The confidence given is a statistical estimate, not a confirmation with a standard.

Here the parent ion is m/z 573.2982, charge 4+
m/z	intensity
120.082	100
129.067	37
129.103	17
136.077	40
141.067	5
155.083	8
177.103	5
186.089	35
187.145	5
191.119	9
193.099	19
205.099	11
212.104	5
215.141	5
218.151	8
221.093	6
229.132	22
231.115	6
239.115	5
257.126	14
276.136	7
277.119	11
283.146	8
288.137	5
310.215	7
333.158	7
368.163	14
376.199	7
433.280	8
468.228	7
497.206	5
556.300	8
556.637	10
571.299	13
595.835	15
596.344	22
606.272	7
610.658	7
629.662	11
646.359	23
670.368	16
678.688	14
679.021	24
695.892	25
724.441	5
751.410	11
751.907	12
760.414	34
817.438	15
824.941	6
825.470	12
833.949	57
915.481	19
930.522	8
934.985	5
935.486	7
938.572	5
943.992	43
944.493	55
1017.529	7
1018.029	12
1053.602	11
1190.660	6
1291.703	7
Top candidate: GAGAFGYFEVTHDITKYSKAK (confident)
PTMs: none
Calculated monoisotopic mass: 2289.1430 Da
Intensity explained: 87%
Bonds covered: 16 of 20
Protein: Catalase (CAT, P04040)
Species: Homo sapiens
Precursor neutral mass: 2289.164 Da
Residues whose order the peaks leave open: G1-A2, I14-T15, S18-K19, A20-K21
Matched peaks: 120.08 is F immonium; 833.95 is y14²⁺; 944.49 is y16²⁺ isotope; 943.99 is y16²⁺; 136.08 is Y immonium; 129.07 is b2; 186.09 is b3; 760.41 is y13²⁺; 695.89 is y12²⁺; 679.02 is y17³⁺ isotope; 646.36 is y11²⁺; 596.34 is y5; 229.13 is a4; 915.48 is y15²⁺; 193.10 is internal-GY-CO; 129.10 is y1-H2O; 595.84 is y10²⁺; 368.16 is internal-FGY; 257.13 is b4; 678.69 is y17³⁺; 751.91 is y13-NH3²⁺; 1018.03 is y17²⁺ isotope; 1053.60 is y9; 751.41 is y13-H2O²⁺; 629.66 is y16³⁺; 205.10 is internal-FG; 277.12 is internal-FE; 556.64 is y14³⁺ isotope; 218.15 is y2; 433.28 is y4; 556.30 is y14³⁺; 276.14 is internal-GAF; 610.66 is y15³⁺; 1017.53 is y17²⁺; 333.16 is internal-GAFG; 1291.70 is y11; 606.27 is b7-H2O; 935.49 is y16-NH3²⁺; 1190.66 is y10; 824.94 is y14-H2O²⁺; 221.09 is internal-GY; 215.14 is internal-IT; 938.57 is y8; 177.10 is internal-FG-CO; 239.12 is b4-H2O; 497.21 is internal-GYFE; 187.15 is internal-IT-CO; 934.99 is y16-H2O²⁺; 724.44 is y6

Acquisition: This one is from Homo sapiens. Digest: trypsin. Fragmentation type: HCD.